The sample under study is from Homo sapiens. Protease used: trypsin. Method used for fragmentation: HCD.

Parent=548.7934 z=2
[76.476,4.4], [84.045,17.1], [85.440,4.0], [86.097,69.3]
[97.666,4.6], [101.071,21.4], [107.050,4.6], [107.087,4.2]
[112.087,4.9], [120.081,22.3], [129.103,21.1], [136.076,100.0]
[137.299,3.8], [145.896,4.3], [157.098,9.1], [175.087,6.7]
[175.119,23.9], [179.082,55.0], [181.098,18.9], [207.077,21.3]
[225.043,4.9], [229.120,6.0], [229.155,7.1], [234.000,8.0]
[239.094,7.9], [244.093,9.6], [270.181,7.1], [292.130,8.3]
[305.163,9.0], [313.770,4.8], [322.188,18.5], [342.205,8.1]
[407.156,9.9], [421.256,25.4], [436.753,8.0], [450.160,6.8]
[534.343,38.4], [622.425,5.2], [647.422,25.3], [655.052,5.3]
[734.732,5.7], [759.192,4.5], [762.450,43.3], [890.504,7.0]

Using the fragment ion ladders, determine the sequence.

Neutral precursor mass: 1095.572 Da, from m/z 548.7934 at charge 2+.

y ions: C-terminus first, starting mass water plus a proton (19.018):
y1 175.119: +156.101 = R
y2 322.188: +147.069 = F
y3 421.256: +99.068 = V
y4 534.343: +113.087 = L/I
y5 647.422: +113.079 = L/I
y6 762.450: +115.028 = D
y7 890.504: +128.054 = Q
Subtract the last y ion from the whole peptide (MH+): 206.08 = Y with the terminal +43.01

b series, read from the N-terminus, starting from a proton (1.007):
b1 207.077: +206.070 = Y with the terminal +43.01
b3 450.160: +243.083 = perhaps D + Q, or E + N, or G + W (order unknown)

The match is [Carbamyl]-YQDILVFR (calculated mass 1095.571 Da). Note that the steps do not separate L from I.

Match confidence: near certain
Annotation: Imm-Y at 136.076; Imm-L/I at 86.097; a1+ at 179.082; y6+ at 762.450; y4+ at 534.343; y3+ at 421.256; y5+ at 647.422; y1+ at 175.119; Imm-F at 120.081; Imm-Q at 101.071; b1+ at 207.077; y2+ at 322.188; Imm-Q-NH3 at 84.045; internal-QD at 244.093; y2-NH3+ at 305.163; internal-DIL at 342.205; y7-H2O++ at 436.753; y7+ at 890.504; b3+ at 450.160; internal-DI at 229.120; Imm-R-NH3 at 112.087